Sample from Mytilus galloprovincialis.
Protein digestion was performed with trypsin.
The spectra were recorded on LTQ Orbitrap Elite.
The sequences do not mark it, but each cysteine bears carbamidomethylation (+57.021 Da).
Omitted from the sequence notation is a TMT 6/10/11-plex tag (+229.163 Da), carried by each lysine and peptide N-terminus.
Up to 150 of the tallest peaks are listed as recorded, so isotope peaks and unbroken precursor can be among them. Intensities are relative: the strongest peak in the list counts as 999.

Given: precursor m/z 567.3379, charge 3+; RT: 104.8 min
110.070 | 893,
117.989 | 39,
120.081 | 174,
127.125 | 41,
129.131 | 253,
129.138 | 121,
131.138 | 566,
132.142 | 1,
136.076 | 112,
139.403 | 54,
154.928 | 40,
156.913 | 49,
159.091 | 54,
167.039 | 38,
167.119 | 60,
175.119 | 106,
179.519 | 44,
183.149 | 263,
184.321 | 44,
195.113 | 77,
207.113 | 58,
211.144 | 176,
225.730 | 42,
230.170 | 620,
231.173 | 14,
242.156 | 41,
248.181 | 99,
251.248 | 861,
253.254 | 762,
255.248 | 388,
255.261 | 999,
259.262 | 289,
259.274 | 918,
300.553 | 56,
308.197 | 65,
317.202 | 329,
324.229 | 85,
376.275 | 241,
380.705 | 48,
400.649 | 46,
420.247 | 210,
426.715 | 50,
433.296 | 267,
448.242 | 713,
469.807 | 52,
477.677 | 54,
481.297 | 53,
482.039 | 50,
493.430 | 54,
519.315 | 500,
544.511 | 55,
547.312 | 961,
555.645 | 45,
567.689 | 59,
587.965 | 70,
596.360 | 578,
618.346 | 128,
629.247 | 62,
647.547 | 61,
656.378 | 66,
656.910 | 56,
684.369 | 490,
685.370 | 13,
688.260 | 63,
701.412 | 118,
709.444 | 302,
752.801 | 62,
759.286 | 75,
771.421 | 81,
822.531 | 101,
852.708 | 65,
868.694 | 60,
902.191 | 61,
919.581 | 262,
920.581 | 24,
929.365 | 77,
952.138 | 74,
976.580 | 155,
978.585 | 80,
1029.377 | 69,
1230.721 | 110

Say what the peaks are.
110.070 (immonium H), 127.125 (reporter ion), 129.131 (reporter ion), 129.138 (reporter ion), 131.138 (reporter ion), 132.142 (reporter ion isotope), 136.076 (immonium Y), 167.119 (int. PP-CO), 183.149 (int. PI-CO), 195.113 (int. PP), 211.144 (int. PI), 230.170 (cleaved tag), 231.173 (cleaved tag isotope), 308.197 (int. PPI), 317.202 (b1), 324.229 (int. PIL), 376.275 (y1), 420.247 (a2), 433.296 (y2), 448.242 (b2), 519.315 (a3), 547.312 (b3), 596.360 (y3), 656.378 (a4), 684.369 (b4), 685.370 (b4 isotope), 709.444 (y4), 822.531 (y5), 919.581 (y6), 920.581 (y6 isotope)

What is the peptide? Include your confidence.
SMVHPPILYGK
Match confidence: 99%

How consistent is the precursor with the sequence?
Computed m/z 567.3372, giving +1.3 ppm error.